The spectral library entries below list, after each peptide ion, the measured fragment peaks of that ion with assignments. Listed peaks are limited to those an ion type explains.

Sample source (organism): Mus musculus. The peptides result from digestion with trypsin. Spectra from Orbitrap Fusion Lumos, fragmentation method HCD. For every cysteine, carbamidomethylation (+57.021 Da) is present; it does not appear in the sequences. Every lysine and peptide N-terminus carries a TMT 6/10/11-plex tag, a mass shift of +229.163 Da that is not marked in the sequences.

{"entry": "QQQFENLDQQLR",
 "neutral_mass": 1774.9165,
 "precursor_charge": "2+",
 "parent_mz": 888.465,
 "mass_to_charge": [120.081, 158.092, 175.119, 230.170, 244.092, 271.176, 288.203, 330.234, 358.229, 458.292, 486.287, 526.309, 527.293, 544.320, 586.351, 614.346, 659.347, 733.419, 761.414, 772.431, 862.461, 869.446, 879.458, 879.951, 886.474, 890.456, 1004.498, 1015.516, 1089.589, 1117.583, 1162.584, 1215.583, 1232.610, 1273.615, 1290.642, 1360.668, 1400.686, 1401.676, 1418.701, 1488.727],
 "abundance": [9, 7, 29, 56, 8, 7, 7, 20, 37, 8, 25, 9, 9, 100, 10, 36, 7, 7, 23, 21, 8, 9, 6, 28, 24, 32, 37, 15, 6, 13, 25, 13, 50, 9, 17, 11, 7, 10, 31, 7],
 "label": ["immonium F", "y1-NH3", "y1", "whole tag", "internal-EN", "y2-NH3", "y2", "a1", "b1", "a2", "b2", "y4-H2O", "y4-NH3", "y4", "a3", "b3", "y5", "a4", "b4", "y6", "a5", "y7-NH3", "precursor-H2O^2+", "precursor-NH3^2+", "y7", "b5", "b6", "y8", "a7", "b7", "y9", "b8-NH3", "b8", "y10-NH3", "y10", "b9", "y11-H2O", "y11-NH3", "y11", "b10"]}
Confidence: almost certain

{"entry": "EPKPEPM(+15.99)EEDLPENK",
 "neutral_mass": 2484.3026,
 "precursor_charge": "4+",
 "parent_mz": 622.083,
 "mass_to_charge": [199.108, 227.103, 230.170, 245.095, 331.218, 349.706, 358.711, 374.138, 376.276, 407.266, 455.318, 473.293, 490.319, 520.314, 568.840, 601.351, 618.208, 619.362, 642.357, 681.413, 706.879, 707.380, 716.414, 771.400, 771.902, 813.523, 819.908, 820.409, 828.913, 829.414, 944.526, 1039.618],
 "abundance": [17, 16, 37, 6, 7, 4, 37, 6, 21, 40, 5, 6, 59, 86, 8, 10, 15, 50, 14, 6, 9, 9, 100, 4, 6, 7, 5, 6, 49, 72, 3, 8],
 "label": ["internal-PE-CO", "internal-PE", "whole tag", "internal-PM(+15.99)", "a1", "y4-H2O^2+", "y4^2+", "internal-EPM(+15.99)", "y1", "b3^2+", "internal-PK", "y2-NH3", "y2", "b5^2+", "b6^2+", "y3-H2O", "internal-PM(+15.99)EED", "y3", "b7^2+", "internal-PKPE", "b8^2+", "b8^2+ iso1", "y4", "b9^2+", "b9^2+ iso1", "b3", "b10-H2O^2+", "b10-H2O^2+ iso1", "b10^2+", "b10^2+ iso1", "y6", "b5"]}
Confidence: almost certain

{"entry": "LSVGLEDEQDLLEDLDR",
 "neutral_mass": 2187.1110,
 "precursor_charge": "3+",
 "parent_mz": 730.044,
 "mass_to_charge": [158.092, 175.119, 201.123, 215.139, 217.082, 227.066, 229.118, 230.170, 243.134, 244.093, 245.077, 273.119, 290.146, 315.260, 340.150, 343.254, 344.145, 358.161, 386.203, 403.230, 430.286, 501.231, 501.360, 511.344, 518.257, 529.355, 586.376, 629.289, 647.300, 671.465, 699.460, 760.383, 800.508, 828.503, 873.467, 943.529, 988.494, 1072.571, 1073.576, 1099.530, 1116.554, 1245.591, 1315.658, 1316.660],
 "abundance": [4, 43, 9, 6, 9, 19, 8, 16, 6, 15, 23, 12, 11, 7, 5, 22, 4, 8, 4, 35, 33, 6, 9, 7, 33, 30, 100, 11, 43, 26, 60, 53, 6, 45, 35, 52, 34, 17, 19, 11, 11, 4, 15, 20],
 "label": ["y1-NH3", "y1", "internal-DL-CO", "internal-LE-CO", "internal-ED-CO", "internal-ED-H2O", "internal-DL", "whole tag", "internal-LE", "internal-QD", "internal-ED", "y2-NH3", "y2", "a1", "internal-LED-H2O", "b1", "internal-DLD", "internal-LED", "y3-NH3", "y3", "b2", "y4-NH3", "a3", "b3-H2O", "y4", "b3", "b4", "y5-H2O", "y5", "a5", "b5", "y6", "a6", "b6", "y7", "b7", "y8", "b8", "b8 iso1", "y9-NH3", "y9", "y10", "b10", "b10 iso1"]}
Confidence: almost certain

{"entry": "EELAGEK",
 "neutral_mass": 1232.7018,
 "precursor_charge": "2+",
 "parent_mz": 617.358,
 "mass_to_charge": [215.139, 230.170, 243.134, 296.161, 314.171, 331.218, 359.213, 376.276, 460.261, 488.256, 505.319, 562.340, 573.345, 601.340, 608.355, 633.377, 644.382, 672.377, 729.398, 746.461, 830.446, 857.493, 858.441, 875.503],
 "abundance": [4, 100, 8, 5, 7, 20, 34, 51, 18, 71, 10, 50, 14, 53, 18, 53, 6, 45, 20, 43, 12, 8, 35, 37],
 "label": ["internal-EL-CO", "whole tag", "internal-EL", "internal-ELA-H2O", "internal-ELA", "a1", "b1", "y1", "a2", "b2", "y2", "y3", "a3", "b3", "precursor-H2O^2+", "y4", "a4", "b4", "b5", "y5", "a6", "y6-H2O", "b6", "y6"]}
Confidence: almost certain

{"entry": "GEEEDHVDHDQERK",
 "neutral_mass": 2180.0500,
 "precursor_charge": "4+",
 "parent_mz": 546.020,
 "mass_to_charge": [230.170, 253.093, 266.692, 376.276, 395.242, 416.234, 454.700, 463.706, 464.911, 503.255, 512.774, 517.282, 521.286, 541.516, 570.288, 570.754, 578.799, 602.601, 628.334, 646.325, 674.321, 696.862, 789.346, 926.404],
 "abundance": [26, 10, 11, 13, 47, 8, 8, 23, 31, 7, 10, 10, 55, 8, 13, 10, 60, 6, 50, 8, 16, 8, 100, 9],
 "label": ["whole tag", "internal-DH", "y2^2+", "y1", "y4^2+", "b2", "b6-H2O^2+", "b6^2+", "y9^3+", "y10^3+", "y6-NH3^2+", "a3", "y6^2+", "precursor-H2O^4+", "y7-NH3^2+", "b8^2+", "y7^2+", "b13^3+", "y8^2+", "a4", "b4", "y9^2+", "b5", "b6"]}
Confidence: almost certain